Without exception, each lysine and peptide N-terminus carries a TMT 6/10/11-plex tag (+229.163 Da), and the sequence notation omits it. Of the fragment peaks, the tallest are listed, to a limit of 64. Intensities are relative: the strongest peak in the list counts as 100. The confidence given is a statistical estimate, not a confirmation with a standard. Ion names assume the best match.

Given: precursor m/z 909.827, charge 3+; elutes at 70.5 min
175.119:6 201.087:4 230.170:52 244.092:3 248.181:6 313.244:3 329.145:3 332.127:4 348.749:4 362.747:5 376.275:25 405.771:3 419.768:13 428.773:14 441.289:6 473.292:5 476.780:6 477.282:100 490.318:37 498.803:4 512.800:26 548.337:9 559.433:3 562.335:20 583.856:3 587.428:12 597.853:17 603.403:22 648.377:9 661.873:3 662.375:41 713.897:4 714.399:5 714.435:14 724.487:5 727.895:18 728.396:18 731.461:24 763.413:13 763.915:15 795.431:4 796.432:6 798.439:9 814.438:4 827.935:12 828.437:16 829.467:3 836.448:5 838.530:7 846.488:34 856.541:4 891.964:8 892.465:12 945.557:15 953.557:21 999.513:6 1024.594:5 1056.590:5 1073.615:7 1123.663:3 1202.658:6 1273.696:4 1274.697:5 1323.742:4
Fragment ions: 376.275 [y1]; 490.318 [y2]; 603.403 [y3]; 731.461 [y4]; 846.488 [y5]; 945.557 [y6]; 1073.615 [y7]; 1202.658 [y8]; 1273.696 [y9]; 587.428 [b1]; 724.487 [b2]; 362.747 [b2++]; 838.530 [b3]; 419.768 [b3++]; 953.557 [b4]; 477.282 [b4++]; 1024.594 [b5]; 512.800 [b5++]; 1123.663 [b6]; 562.335 [b6++]; 597.853 [b7++]; 1323.742 [b8]; 662.375 [b8++]; 727.895 [b9++]; 763.413 [b10++]; 827.935 [b11++]; 891.964 [b12++]; 473.292 [y2-NH3]; 714.435 [y4-NH3]; 829.467 [y5-NH3]; 1056.590 [y7-NH3]; 559.433 [a1]; 201.087 [int AE]; 244.092 [int DQ]; 329.145 [int AEQ]; 332.127 [int AEM]; 230.170 [whole tag]; 728.396 [b9++ isotope]; 763.915 [b10++ isotope]; 828.437 [b11++ isotope]; 892.465 [b12++ isotope]; 1274.697 [y9 isotope]
Putative IDs: {"KHNDAVAEMAEQVDQLNK": "99%"}
Modified residues: only the fixed ones | Elemental formula: C108[13C]12H198N29[15N]3O37S | Theoretical neutral mass: 2726.4630 Da | Intensity explained: 84% | Bonds covered: 17 of 17 | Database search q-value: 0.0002 | Residues whose order the peaks leave open: none

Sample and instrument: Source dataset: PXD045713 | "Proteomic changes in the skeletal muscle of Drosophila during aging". Biological source: Drosophila melanogaster. The protein sample was treated with trypsin for digestion. Acquisition details: instrument Orbitrap Fusion, fragmentation HCD.